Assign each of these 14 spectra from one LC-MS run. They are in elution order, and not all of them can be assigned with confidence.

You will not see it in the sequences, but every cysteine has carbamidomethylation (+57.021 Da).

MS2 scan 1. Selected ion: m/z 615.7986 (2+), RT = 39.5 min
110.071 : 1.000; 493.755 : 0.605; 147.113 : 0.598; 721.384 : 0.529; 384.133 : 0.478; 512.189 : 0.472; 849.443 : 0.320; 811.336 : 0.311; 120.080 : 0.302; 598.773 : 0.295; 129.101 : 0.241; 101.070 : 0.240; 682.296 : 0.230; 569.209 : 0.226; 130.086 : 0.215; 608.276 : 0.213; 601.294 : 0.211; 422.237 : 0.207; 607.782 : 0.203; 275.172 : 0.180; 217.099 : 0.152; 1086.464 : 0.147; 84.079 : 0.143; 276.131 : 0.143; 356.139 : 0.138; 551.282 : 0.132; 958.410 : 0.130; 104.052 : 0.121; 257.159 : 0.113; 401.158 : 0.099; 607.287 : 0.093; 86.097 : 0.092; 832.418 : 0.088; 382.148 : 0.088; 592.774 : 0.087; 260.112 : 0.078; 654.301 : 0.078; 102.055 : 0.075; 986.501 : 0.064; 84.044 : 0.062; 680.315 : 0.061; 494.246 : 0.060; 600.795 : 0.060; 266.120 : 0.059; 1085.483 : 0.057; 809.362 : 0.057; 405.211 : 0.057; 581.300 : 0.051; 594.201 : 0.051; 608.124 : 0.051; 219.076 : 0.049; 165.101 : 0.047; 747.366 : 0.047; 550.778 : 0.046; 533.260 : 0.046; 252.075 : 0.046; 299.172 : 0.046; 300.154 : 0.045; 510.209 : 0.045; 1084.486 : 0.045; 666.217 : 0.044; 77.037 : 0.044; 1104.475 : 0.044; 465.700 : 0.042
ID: [Delta:H(2)C(2)]-SMHQGIEFQK
ID confidence: likely, 80%
Annotated peaks: 84.04: imm. E-H2O | 86.10: imm. L/I | 101.07: imm. Q | 102.06: imm. E | 104.05: imm. M | 110.07: imm. H | 120.08: imm. F | 129.10: y1-H2O | 130.09: y1-NH3 | 147.11: y1 | 217.10: a2 | 257.16: y2-H2O | 275.17: y2 | 276.13: int FQ | 299.17: int QGI | 300.15: int GIE | 382.15: b3 | 405.21: y3-NH3 | 422.24: y3 | 493.76: y8²⁺ | 510.21: b4 | 551.28: y4 | 607.29: parent-NH3²⁺ | 680.32: b6 | 721.38: y6 | 809.36: b7 | 832.42: y7-NH3 | 849.44: y7 | 986.50: y8 | 1084.49: b9 | 1085.48: b9 isotope

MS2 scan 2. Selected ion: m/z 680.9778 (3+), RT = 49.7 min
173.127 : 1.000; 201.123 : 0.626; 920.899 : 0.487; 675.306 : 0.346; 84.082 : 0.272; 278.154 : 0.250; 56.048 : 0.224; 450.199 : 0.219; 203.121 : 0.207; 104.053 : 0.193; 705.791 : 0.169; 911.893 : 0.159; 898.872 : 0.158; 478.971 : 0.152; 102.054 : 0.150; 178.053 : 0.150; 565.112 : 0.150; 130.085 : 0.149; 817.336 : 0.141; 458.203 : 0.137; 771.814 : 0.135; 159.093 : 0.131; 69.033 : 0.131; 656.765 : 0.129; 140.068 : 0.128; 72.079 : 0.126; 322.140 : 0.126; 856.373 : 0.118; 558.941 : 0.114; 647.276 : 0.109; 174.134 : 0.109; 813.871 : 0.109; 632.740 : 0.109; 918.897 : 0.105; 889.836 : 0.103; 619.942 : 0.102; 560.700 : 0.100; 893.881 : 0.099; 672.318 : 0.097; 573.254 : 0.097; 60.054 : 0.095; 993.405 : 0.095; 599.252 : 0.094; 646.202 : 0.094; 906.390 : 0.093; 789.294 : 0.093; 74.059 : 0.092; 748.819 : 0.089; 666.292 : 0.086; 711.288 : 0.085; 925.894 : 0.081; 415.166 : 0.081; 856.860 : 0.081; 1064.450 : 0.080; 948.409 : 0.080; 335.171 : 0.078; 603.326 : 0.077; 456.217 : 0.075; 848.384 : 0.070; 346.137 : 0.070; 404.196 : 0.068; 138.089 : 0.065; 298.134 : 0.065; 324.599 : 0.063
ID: no peptide assigned

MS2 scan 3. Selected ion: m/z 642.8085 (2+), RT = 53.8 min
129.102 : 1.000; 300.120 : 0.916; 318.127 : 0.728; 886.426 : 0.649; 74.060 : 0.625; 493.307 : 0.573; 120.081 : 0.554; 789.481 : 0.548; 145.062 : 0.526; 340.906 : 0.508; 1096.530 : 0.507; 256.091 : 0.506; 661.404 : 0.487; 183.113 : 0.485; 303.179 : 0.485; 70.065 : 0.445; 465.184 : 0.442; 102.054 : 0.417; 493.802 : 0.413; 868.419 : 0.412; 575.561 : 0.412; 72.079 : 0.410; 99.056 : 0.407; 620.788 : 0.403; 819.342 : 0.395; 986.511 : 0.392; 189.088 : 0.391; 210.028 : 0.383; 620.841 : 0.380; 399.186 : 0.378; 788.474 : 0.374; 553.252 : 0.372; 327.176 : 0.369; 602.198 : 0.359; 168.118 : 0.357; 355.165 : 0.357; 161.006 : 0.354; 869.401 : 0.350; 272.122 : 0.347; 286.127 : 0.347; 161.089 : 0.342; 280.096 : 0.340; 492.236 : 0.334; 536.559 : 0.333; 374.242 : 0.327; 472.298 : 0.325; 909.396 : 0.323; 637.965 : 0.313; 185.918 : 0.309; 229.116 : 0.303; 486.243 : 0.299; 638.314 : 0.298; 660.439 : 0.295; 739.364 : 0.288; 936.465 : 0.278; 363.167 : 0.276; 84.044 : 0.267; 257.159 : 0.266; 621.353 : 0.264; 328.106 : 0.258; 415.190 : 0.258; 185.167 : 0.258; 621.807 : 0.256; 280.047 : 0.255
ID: TSE[Dehydrated]VFTFDTQK
ID confidence: toss-up, 45%
Lower-ranked matches: TSEVFT[Dehydrated]FDTQK (long shot, 15%)
The peaks do not settle the modification site.
Annotated peaks for the first candidate: 72.08: imm. V | 74.06: a1 | 84.04: imm. Q-NH3 | 120.08: imm. F | 129.10: y1-H2O | 161.09: a2 | 189.09: b2 | 257.16: y2-H2O | 272.12: a3 | 300.12: b3 | 399.19: b4 | 638.31: y5 | 739.36: y6 | 868.42: y7-H2O | 869.40: y7-NH3 | 886.43: y7 | 909.40: b8 | 1096.53: y9

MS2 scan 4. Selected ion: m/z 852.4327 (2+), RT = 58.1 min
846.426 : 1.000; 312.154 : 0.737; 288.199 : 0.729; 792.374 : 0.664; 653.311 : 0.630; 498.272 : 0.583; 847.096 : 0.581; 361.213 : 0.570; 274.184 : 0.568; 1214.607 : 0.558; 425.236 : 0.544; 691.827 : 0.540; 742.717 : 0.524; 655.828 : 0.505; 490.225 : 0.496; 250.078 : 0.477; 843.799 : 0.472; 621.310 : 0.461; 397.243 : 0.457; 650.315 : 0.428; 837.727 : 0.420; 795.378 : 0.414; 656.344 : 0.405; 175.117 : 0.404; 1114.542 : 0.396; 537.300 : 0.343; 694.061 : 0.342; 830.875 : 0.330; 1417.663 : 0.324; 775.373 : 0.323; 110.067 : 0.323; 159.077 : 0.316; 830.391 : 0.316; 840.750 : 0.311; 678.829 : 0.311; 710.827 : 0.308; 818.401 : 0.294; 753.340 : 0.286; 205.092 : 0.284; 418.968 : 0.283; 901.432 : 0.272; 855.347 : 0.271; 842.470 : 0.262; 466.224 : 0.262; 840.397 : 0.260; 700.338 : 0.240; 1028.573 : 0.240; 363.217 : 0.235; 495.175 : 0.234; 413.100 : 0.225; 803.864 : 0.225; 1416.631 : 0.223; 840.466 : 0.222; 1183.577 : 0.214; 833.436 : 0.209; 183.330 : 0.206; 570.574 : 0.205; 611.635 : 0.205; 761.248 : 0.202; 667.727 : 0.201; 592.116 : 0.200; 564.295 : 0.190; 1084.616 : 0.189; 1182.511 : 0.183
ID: VVGPDGEVIVNGEEIR with a sodium ion in place of a proton (+21.982 Da); the site is not settled
ID confidence: toss-up, 40%
Annotated peaks: 175.12: y1 | 288.20: y2 | 490.23: b5 | 700.34: y6-NH3 | 775.37: b8 | 1028.57: y9

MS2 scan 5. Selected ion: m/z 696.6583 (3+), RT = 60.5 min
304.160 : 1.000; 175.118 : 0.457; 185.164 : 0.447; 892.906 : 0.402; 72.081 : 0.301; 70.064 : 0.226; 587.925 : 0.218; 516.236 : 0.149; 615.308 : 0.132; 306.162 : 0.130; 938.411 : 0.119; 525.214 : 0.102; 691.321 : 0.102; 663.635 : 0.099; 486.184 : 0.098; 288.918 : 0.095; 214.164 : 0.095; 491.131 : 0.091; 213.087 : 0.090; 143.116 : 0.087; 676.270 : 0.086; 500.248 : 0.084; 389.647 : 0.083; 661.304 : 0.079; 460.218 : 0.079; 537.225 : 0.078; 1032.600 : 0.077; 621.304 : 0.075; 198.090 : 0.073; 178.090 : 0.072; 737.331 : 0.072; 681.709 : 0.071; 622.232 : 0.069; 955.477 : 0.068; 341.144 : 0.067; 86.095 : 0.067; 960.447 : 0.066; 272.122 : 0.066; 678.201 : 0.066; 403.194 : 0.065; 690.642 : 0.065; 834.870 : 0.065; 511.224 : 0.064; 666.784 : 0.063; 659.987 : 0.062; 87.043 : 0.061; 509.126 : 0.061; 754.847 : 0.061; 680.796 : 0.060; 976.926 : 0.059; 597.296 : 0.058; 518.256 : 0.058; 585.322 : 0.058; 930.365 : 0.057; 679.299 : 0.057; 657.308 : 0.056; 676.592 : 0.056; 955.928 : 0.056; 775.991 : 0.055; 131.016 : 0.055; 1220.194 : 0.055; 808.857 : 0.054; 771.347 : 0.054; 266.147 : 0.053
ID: VLDGSGQPIDGGPEIVPDER with a calcium ion in place of two protons (+37.947 Da); the site is not settled
ID confidence: toss-up, 40%
Annotated peaks: 70.06: imm. P | 72.08: imm. V | 86.10: imm. L/I | 175.12: y1 | 185.16: a2 | 213.09: int PD | 304.16: y2 | 341.14: int GGPE | 516.24: y4 | 597.30: y5-H2O | 615.31: y5 | 657.31: b7 | 690.64: parent-H2O³⁺ | 737.33: b8-NH3 | 771.35: y14-H2O²⁺ | 808.86: y15²⁺ | 938.41: y18²⁺

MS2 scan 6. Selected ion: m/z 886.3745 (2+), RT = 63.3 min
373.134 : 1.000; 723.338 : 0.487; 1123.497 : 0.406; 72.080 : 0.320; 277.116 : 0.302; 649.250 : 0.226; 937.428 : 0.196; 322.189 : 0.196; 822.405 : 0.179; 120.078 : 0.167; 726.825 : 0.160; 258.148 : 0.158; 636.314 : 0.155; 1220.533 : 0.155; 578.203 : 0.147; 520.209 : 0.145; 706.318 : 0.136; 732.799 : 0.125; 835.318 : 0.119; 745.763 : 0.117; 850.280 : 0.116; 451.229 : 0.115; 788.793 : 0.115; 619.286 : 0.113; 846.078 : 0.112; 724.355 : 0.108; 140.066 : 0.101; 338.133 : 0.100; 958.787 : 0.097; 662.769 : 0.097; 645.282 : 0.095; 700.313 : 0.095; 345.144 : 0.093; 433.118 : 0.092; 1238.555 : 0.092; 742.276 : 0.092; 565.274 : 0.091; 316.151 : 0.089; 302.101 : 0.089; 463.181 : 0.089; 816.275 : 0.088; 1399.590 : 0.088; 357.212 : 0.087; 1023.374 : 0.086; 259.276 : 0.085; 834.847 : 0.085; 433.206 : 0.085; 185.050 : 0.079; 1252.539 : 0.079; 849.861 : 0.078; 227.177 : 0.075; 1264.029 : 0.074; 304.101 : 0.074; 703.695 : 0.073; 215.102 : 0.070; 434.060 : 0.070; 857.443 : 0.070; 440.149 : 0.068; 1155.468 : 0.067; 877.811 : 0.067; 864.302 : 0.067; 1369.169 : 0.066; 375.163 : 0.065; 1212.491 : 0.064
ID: [Formyl]-ASDAFEGEDVSANEFR
ID confidence: very likely, 85%
Modifications: formylation on the N-terminus; Chemical formula: C74H106N20O31
Annotated peaks: 72.08: imm. V | 120.08: imm. F | 215.10: int DV | 277.12: int FE | 302.10: b3 | 322.19: y2 | 373.13: b4 | 451.23: y3 | 463.18: int DAFE | 520.21: b5 | 565.27: y4 | 619.29: y5-NH3 | 636.31: y5 | 649.25: b6 | 700.31: y12²⁺ | 706.32: y6-NH3 | 723.34: y6 | 726.83: y13-H2O²⁺ | 822.41: y7 | 835.32: b8 | 937.43: y8 | 1123.50: y10 | 1252.54: y11 | 1399.59: y12

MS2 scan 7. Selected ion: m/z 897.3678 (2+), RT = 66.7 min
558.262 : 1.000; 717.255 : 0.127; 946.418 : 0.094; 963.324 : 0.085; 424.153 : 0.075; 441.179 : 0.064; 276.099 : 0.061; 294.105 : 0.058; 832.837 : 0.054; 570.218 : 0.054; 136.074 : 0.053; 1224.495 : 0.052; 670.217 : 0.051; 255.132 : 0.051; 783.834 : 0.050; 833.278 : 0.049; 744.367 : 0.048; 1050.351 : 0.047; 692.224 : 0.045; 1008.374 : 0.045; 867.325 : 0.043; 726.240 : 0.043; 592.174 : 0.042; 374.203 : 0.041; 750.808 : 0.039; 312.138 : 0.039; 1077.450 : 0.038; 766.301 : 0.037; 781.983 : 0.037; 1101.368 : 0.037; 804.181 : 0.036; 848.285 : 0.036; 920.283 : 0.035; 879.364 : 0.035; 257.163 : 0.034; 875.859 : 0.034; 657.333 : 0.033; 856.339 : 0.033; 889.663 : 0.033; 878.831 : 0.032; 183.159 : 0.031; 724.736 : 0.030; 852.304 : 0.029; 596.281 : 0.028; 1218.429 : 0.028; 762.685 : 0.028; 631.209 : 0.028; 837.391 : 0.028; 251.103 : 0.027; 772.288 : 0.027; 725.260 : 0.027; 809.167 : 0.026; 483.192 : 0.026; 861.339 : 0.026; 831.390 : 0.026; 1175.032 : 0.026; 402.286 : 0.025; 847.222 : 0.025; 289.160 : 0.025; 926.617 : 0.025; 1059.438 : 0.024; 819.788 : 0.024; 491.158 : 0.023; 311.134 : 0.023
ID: [Carbamyl]-SYFEM[Oxidation]MDSSVPGDNR
ID confidence: very likely, 90%
Modifications: carbamylation on the N-terminus and oxidation on M5; Chemical formula: C73H108N20O29S2
Annotated peaks: 136.07: imm. Y | 276.10: b2-H2O | 289.16: y2 | 294.11: b2 | 424.15: int FEM[Oxidation] | 441.18: b3 | 558.26: y5 | 570.22: b4 | 657.33: y6 | 717.26: b5 | 744.37: y7 | 750.81: y13²⁺ | 831.39: y8 | 848.29: b6 | 946.42: y9 | 963.32: b7 | 1050.35: b8 | 1059.44: y10-H2O | 1077.45: y10 | 1218.43: b10-H2O | 1224.50: y11

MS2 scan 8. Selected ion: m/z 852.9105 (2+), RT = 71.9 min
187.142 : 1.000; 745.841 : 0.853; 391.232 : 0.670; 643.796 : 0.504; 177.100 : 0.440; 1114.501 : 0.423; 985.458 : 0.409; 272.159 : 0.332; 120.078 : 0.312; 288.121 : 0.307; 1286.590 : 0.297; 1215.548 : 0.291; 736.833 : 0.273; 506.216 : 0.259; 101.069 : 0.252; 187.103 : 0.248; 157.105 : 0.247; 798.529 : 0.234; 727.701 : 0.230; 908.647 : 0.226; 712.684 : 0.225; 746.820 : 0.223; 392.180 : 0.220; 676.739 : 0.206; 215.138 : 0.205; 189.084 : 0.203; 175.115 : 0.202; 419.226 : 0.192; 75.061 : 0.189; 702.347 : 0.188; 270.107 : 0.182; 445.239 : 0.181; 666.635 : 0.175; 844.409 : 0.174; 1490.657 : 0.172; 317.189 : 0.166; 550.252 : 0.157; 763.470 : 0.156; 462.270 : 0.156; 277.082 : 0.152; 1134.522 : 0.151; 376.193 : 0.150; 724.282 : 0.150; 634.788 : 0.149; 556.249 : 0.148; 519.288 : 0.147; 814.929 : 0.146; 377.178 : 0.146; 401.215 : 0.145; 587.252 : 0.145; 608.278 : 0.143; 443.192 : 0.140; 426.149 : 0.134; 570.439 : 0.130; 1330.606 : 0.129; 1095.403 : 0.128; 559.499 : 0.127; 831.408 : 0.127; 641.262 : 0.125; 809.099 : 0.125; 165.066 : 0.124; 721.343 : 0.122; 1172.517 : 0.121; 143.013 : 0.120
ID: TLGFATEGD[Dehydrated]IDEVAER
ID confidence: likely, 70%
Lower-ranked matches: TLGFATEGDIDEVAE[Dehydrated]R (long shot, 5%); TLGFATEGDIDE[Dehydrated]VAER (long shot, 5%); TLGFATEGDID[Dehydrated]EVAER (long shot, 5%)
The peaks do not settle the modification site.
Annotated peaks for the first candidate: 120.08: imm. F | 187.14: a2 | 215.14: b2 | 272.16: b3 | 391.23: a4 | 401.22: b4-H2O | 419.23: b4 | 608.28: y11²⁺ | 634.79: y12-H2O²⁺ | 643.80: y12²⁺ | 702.35: b7-H2O | 736.83: y14-H2O²⁺ | 745.84: y14²⁺ | 985.46: y9 | 1114.50: y10 | 1215.55: y11 | 1286.59: y12 | 1330.61: b13

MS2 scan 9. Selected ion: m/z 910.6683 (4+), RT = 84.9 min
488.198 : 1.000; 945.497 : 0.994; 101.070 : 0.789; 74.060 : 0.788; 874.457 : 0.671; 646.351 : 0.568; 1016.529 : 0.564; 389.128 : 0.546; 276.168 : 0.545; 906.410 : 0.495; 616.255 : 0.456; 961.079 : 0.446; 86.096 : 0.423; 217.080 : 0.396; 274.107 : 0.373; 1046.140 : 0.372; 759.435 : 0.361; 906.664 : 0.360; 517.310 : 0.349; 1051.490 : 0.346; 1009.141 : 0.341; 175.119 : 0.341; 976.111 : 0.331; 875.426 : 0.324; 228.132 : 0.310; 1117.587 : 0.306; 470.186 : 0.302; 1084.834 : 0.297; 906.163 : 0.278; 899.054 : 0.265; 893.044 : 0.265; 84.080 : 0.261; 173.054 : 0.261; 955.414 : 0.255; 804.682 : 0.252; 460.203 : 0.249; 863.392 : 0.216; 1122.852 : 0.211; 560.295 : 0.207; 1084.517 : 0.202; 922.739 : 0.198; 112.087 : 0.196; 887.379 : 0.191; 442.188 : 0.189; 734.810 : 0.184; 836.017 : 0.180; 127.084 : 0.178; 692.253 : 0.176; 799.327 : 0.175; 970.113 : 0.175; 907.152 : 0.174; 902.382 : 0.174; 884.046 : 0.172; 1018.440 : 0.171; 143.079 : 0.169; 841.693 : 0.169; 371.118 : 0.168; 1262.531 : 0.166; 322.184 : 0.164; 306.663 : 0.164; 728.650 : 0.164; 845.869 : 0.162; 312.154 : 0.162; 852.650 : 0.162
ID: GDTDVQVDGEEVTLTGPDKEDVGQTAADIEQLTR plus a calcium ion in place of two protons (+37.947 Da), site not determined
ID confidence: toss-up, 40%
Annotated peaks: 74.06: imm. T | 84.08: imm. K-NH3 | 86.10: imm. L/I | 101.07: imm. Q | 112.09: imm. R-NH3 | 173.05: b2 | 175.12: y1 | 217.08: int DT | 228.13: int VQ | 274.11: b3 | 276.17: y2 | 371.12: b4-H2O | 389.13: b4 | 460.20: a5 | 470.19: b5-H2O | 488.20: b5 | 517.31: y4 | 616.26: b6 | 646.35: y5 | 759.44: y6 | 874.46: y7 | 887.38: b9 | 906.16: parent-H2O⁴⁺ | 906.41: parent-NH3⁴⁺ | 906.66: parent-NH3⁴⁺ isotope | 945.50: y8 | 1016.53: y9 | 1051.49: y29³⁺ | 1084.52: y30³⁺ | 1117.59: y10 | 1122.85: y31³⁺

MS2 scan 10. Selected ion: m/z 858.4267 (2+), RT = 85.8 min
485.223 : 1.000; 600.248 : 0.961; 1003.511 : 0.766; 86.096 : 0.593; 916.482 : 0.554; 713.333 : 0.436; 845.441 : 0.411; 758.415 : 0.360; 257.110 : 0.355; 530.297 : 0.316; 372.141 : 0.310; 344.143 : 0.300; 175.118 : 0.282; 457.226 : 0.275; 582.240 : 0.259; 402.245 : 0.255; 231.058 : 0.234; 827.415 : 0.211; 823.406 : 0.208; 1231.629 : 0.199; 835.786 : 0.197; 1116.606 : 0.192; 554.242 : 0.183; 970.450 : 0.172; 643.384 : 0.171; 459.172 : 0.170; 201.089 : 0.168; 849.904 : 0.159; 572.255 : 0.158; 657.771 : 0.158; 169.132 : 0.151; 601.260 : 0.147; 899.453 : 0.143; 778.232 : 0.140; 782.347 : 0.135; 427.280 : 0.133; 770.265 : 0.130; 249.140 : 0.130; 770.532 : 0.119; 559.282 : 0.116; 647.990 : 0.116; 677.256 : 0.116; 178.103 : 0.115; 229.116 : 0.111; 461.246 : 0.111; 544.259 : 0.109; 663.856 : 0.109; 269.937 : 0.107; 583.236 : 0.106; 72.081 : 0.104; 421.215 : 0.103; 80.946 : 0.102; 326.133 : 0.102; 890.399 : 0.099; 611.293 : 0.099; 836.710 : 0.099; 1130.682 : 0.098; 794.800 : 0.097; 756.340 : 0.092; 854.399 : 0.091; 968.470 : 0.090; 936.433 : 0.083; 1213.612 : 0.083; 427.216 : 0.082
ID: [Formyl]-LDDLDLSASDLQVQR
ID confidence: very likely, 85%
Modifications: formylation on the N-terminus; Chemical formula: C71H118N20O29
Annotated peaks: 72.08: imm. V | 86.10: imm. L/I | 175.12: y1 | 229.12: a2 | 257.11: b2 | 344.14: a3 | 372.14: b3 | 402.25: y3 | 457.23: a4 | 459.17: int DDLD | 485.22: b4 | 530.30: y4 | 572.26: a5 | 582.24: b5-H2O | 600.25: b5 | 643.38: y5 | 663.86: y12-H2O²⁺ | 713.33: b6 | 758.42: y6 | 782.35: b7-H2O | 845.44: y7 | 849.90: parent-NH3²⁺ | 899.45: y8-NH3 | 916.48: y8 | 1003.51: y9 | 1116.61: y10 | 1213.61: y11-H2O | 1231.63: y11

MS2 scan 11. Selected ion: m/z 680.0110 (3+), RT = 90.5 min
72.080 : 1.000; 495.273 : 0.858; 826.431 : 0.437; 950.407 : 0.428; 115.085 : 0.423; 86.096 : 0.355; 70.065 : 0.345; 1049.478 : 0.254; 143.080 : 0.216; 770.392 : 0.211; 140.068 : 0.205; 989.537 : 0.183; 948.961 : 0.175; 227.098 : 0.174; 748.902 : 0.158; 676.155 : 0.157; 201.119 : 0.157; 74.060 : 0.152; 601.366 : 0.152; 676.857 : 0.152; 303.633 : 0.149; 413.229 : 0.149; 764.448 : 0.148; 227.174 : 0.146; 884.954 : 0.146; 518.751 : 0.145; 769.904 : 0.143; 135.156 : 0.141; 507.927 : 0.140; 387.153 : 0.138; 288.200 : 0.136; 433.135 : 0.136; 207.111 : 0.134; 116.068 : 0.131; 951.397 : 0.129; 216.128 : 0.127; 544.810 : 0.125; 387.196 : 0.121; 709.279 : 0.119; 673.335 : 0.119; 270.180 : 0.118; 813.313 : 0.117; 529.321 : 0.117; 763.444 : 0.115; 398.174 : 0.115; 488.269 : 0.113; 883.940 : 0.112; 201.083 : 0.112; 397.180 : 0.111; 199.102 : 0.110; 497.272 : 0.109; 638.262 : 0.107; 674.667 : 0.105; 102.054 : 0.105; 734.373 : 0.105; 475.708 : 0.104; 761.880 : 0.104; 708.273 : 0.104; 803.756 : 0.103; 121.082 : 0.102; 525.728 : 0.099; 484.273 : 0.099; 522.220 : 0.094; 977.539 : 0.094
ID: AAEDLADIEVPEYAQIIR plus a sodium ion in place of a proton (+21.982 Da), site not determined
ID confidence: very likely, 90%
Annotated peaks: 70.07: imm. P | 72.08: imm. V | 86.10: imm. L/I | 102.05: imm. E | 115.09: a2 | 143.08: b2 | 227.17: int II | 288.20: y2 | 387.15: b4 | 495.27: y8²⁺ | 544.81: y9²⁺ | 676.86: y11²⁺ | 734.37: y12²⁺ | 763.44: y6 | 769.90: y13²⁺ | 826.43: y14²⁺ | 883.94: y15²⁺ | 950.41: b9 | 989.54: y8 | 1049.48: b10

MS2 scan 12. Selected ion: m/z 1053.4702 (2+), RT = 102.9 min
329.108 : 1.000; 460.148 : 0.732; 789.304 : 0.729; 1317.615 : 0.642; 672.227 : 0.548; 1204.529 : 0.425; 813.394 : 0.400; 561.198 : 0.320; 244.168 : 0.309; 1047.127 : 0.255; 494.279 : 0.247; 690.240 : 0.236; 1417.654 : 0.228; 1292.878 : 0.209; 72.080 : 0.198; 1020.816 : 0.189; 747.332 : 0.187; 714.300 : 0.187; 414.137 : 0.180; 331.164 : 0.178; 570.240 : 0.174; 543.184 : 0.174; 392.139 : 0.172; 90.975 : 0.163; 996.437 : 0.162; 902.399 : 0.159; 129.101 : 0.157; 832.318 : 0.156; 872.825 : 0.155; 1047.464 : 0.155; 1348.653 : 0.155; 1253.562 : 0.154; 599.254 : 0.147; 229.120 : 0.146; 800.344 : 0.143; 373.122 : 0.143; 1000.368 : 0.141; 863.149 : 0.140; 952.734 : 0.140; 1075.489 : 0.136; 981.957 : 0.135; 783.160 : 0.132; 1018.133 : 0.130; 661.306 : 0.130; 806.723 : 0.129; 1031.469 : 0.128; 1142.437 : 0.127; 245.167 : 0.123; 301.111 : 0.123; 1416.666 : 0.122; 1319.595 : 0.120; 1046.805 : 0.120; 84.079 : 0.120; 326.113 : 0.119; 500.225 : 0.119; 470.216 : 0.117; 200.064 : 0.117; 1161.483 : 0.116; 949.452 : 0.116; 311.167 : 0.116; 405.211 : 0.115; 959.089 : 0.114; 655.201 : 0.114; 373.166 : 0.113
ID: [Formyl]-GNEMTEVIEDFPELDDPK
ID confidence: very likely, 90%
Modifications: formylation on the N-terminus; Chemical formula: C90H136N20O36S
Annotated peaks: 72.08: imm. V | 84.08: imm. K-NH3 | 129.10: y1-H2O | 200.06: b2 | 301.11: a3 | 329.11: b3 | 460.15: b4 | 543.18: b5-H2O | 561.20: b5 | 570.24: int PELDD | 672.23: b6-H2O | 690.24: b6 | 789.30: b7 | 813.39: y7 | 1075.49: y9 | 1204.53: y10 | 1317.62: y11

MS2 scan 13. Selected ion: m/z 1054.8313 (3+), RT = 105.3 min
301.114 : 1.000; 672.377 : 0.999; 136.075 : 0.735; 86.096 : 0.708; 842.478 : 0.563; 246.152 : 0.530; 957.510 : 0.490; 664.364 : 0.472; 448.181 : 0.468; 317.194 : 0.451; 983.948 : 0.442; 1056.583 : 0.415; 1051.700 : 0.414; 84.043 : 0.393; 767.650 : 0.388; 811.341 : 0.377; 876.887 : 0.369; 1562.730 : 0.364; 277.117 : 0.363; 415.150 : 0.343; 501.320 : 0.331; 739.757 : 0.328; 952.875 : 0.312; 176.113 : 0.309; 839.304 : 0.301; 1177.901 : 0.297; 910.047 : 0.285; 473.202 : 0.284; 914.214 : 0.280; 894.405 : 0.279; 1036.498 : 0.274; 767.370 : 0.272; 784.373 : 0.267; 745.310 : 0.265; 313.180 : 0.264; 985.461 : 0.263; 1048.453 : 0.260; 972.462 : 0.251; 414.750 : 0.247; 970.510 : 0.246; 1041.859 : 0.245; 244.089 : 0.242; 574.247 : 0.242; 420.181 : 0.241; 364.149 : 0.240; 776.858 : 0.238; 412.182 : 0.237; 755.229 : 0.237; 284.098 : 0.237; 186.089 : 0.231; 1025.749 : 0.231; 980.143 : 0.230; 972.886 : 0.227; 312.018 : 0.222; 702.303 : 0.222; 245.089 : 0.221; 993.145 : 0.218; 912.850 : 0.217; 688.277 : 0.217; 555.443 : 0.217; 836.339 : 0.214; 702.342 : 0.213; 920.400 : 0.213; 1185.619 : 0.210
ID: [Carbamyl]-EAGFESVDDVQAASQSELAEVDGIGNALAAR
ID confidence: toss-up, 40%
Annotated peaks: 84.04: imm. E-H2O | 86.10: imm. L/I | 244.09: b2 | 246.15: y2 | 301.11: b3 | 317.19: y3 | 364.15: int FES | 448.18: b4 | 501.32: y5 | 672.38: y7 | 745.31: b7-H2O | 842.48: y9 | 957.51: y10 | 1056.58: y11 | 1185.62: y12

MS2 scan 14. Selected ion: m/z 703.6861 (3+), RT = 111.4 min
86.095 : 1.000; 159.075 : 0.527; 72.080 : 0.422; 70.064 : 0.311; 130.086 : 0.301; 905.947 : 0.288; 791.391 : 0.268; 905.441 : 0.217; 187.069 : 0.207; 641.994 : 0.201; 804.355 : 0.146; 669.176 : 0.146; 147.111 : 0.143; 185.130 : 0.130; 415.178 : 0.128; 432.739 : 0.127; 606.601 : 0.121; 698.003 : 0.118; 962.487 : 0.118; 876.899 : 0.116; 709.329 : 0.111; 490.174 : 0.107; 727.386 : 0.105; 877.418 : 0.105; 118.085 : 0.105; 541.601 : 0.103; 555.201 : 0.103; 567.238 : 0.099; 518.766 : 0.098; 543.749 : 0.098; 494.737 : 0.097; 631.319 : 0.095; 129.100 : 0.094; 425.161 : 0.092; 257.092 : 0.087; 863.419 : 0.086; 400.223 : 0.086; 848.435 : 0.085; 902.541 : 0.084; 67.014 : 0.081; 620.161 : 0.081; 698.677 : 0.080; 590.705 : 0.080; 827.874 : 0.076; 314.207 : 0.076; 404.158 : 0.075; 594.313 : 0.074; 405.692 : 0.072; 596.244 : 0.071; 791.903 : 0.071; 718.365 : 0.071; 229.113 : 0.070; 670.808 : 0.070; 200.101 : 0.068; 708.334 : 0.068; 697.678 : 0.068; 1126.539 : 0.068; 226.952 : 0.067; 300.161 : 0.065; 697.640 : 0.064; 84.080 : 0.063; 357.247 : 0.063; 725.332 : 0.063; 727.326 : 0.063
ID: unidentified

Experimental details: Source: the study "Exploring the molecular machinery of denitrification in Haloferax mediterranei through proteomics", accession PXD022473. Source species: Haloferax mediterranei ATCC 33500. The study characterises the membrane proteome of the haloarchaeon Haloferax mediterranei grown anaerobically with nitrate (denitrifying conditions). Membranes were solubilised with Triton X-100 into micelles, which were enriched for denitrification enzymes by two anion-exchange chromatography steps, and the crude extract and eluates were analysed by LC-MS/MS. Sample details: strain: R-4 (ATCC 33500); material: membrane fraction (detergent micelles); genotype: wild type; treatment: anaerobic with 50 mM nitrate (denitrifying); time: 6 days anaerobic incubation; medium: 20% salt water with 0.5% yeast extract; extract: Triton X-100 solubilised membrane proteins; method: reversed-phase peptide LC, positive ESI QTOF, Auto MS/MS. Proteins were subjected to digestion with trypsin. These are CID spectra.